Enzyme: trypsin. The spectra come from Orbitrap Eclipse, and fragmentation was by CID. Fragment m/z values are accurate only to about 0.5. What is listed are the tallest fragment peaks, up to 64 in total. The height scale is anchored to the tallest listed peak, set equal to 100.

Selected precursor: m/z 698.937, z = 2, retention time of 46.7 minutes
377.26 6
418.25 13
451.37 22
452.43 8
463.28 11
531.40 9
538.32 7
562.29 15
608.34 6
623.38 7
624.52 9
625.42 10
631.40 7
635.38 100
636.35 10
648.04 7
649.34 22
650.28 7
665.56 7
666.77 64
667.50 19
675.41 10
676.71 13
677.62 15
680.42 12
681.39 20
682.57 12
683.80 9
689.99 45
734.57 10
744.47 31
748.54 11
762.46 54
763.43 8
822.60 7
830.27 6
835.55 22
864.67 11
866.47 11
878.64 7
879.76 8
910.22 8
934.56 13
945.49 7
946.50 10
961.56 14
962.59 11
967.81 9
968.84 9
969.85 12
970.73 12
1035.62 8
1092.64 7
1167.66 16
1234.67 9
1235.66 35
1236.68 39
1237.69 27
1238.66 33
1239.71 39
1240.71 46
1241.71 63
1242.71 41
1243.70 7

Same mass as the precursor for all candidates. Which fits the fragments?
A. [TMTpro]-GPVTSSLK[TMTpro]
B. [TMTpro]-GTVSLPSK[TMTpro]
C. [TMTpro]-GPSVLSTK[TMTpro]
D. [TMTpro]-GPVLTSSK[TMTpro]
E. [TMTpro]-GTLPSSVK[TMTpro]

The answer is [TMTpro]-GTVSLPSK[TMTpro], option B.

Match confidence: confident
Ion assignments: 418.25 = y5²⁺ | 451.37 = y1 | 452.43 = y1 isotope | 463.28 = b2 | 538.32 = y2 | 562.29 = b3 | 631.40 = b4-H2O | 635.38 = y3 | 636.35 = y3 isotope | 649.34 = b4 | 650.28 = b4 isotope | 689.99 = precursor-H2O²⁺ | 744.47 = b5-H2O | 748.54 = y4 | 762.46 = b5 | 763.43 = b5 isotope | 835.55 = y5 | 934.56 = y6 | 946.50 = b7 | 1035.62 = y7